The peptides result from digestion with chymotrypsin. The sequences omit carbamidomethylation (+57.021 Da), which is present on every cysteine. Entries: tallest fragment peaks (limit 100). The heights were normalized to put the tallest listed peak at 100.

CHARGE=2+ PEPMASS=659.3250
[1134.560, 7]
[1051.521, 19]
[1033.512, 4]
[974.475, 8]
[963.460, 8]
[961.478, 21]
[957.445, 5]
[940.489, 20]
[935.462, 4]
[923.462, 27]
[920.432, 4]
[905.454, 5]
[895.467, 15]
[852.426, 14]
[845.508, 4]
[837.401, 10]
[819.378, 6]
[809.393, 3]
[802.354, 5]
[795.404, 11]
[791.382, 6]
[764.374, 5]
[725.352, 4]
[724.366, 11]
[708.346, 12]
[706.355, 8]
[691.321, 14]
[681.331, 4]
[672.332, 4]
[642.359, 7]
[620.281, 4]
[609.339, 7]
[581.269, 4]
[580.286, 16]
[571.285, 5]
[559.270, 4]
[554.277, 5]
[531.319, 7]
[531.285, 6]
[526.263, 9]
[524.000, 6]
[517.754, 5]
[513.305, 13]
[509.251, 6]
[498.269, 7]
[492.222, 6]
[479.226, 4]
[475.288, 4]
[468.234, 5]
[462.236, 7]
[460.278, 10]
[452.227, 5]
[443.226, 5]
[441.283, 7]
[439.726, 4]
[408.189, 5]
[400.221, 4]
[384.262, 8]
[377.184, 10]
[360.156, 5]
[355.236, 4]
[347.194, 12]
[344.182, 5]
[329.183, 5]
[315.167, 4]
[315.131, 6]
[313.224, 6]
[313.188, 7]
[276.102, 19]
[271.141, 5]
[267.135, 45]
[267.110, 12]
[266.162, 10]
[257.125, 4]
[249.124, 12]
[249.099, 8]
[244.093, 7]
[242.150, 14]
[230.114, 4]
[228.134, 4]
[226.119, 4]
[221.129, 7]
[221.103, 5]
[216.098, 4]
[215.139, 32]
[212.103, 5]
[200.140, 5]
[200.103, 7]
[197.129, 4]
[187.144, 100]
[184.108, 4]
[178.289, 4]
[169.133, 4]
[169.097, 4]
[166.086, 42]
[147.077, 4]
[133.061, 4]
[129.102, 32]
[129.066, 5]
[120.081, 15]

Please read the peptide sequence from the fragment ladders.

The 2+ precursor ion, m/z 659.3250, has neutral mass 1316.635 Da.

The y series goes from the C-terminus, and its starting value is water plus a proton (19.018):
y1 166.086: +147.068 = F
y2 267.135: +101.049 = T
y(n) 974.475: +707.340 = residues left unassigned
What is left from the last y ion to MH+: 343.17 = residues left unassigned

Series: b; read from: N-terminus; start: a proton (1.007):
b2 215.139: +214.132 = possibly L/I + T
b3 344.182: +129.043 = E
b5 609.339: +265.157 = possibly H + K
b6 724.366: +115.027 = D
b7 795.404: +71.038 = A
b8 852.426: +57.022 = G
b9 923.462: +71.036 = A
b10 1051.521: +128.059 = Q
From the last b ion up to MH+ less water: 248.11 = possibly F + T

These steps get as far as [214.132]E[265.157]DAGAQTF, leaving the gaps open.

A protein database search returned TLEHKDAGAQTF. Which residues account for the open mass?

TL weighs 214.132, for the gap of 214.132.
HK weighs 265.154, for the gap of 265.157.
Peptide mass: 1316.636 Da (calculated).

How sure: confident
Ion assignments:
imm(F): 120.08
int. AG: 129.07
y1: 166.09
a2: 187.14
b2-H2O: 197.13
int. AQ: 200.10
int. QT-H2O: 212.10
b2: 215.14
int. QT: 230.11
int. DAG: 244.09
int. EH-H2O: 249.10
y2-H2O: 249.12
int. GAQ: 257.13
int. HK: 266.16
int. EH: 267.11
y2: 267.14
int. DAGA: 315.13
int. KDA: 315.17
b3: 344.18
y3-H2O: 377.18
int. HKDA: 452.23
b9^2: 462.24
y9-NH3^2: 479.23
b10-NH3^2: 517.75
b10^2: 526.26
b5: 609.34
b6-H2O: 706.36
b6: 724.37
b7: 795.40
b8: 852.43
a9: 895.47
b9-H2O: 905.45
b9: 923.46
y9-NH3: 957.45
y9: 974.48
b10-H2O: 1033.51
b10: 1051.52
b11-H2O: 1134.56